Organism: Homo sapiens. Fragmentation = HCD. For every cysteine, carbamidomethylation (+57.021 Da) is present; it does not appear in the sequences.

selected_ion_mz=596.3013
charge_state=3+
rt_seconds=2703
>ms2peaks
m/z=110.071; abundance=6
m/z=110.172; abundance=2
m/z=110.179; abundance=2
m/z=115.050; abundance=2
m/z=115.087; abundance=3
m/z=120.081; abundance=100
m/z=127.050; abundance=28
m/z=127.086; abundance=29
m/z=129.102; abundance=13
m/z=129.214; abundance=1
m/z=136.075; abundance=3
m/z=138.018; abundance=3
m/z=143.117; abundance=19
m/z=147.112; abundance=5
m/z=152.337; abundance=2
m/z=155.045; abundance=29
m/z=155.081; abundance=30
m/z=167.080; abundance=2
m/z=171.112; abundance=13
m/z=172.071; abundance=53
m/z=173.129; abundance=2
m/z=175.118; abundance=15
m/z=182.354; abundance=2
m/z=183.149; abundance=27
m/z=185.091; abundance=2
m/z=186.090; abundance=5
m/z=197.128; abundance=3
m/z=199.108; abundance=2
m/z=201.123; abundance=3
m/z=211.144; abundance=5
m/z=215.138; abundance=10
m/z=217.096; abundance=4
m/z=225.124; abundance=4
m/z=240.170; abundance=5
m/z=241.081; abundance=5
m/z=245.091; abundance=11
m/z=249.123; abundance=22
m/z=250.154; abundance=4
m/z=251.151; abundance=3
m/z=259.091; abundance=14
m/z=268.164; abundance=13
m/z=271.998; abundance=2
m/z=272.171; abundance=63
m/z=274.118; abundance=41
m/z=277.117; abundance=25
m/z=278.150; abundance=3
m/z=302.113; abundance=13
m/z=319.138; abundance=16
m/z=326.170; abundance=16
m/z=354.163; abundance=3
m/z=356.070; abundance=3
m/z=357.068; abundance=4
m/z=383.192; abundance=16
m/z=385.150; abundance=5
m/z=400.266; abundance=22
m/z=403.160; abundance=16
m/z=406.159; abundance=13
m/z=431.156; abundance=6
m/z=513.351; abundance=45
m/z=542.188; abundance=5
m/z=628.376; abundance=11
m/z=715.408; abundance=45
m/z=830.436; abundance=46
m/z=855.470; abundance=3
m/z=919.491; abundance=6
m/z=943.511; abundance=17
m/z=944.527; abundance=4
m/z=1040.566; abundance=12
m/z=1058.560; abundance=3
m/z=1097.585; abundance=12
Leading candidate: GNFEEIGPLDSDLKPR
ID confidence: firm, 99%
Error: -4.3 ppm
Protein: Retinoid-inducible serine carboxypeptidase (SCPEP1, Q9HB40)
Residues: 86-101
Observed mass: 1785.882 Da
Residues whose order the peaks leave open: G1-N2, E4-I6
Matched peaks:
mz,ion
175.118,y1 +R
272.171,y2 +P
400.266,y3 +K
513.351,y4 +L
628.376,y5 +D
715.408,y6 +S
830.436,y7 +D
943.511,y8 +L
1040.566,y9 +P
1097.585,y10 +G
172.071,b2 +GN
319.138,b3 +F
155.045,b2-NH3
302.113,b3-NH3
431.156,b4-NH3
127.086,GP-CO internal
143.117,IG-CO internal
155.081,GP internal
171.112,IG internal
183.149,PL-CO internal
211.144,PL internal
241.081,EE-H2O internal
249.123,FE-CO internal
259.091,EE internal
268.164,IGP internal
277.117,FE internal
326.170,PLD internal
383.192,GPLD internal
406.159,FEE internal
120.081,imm(F)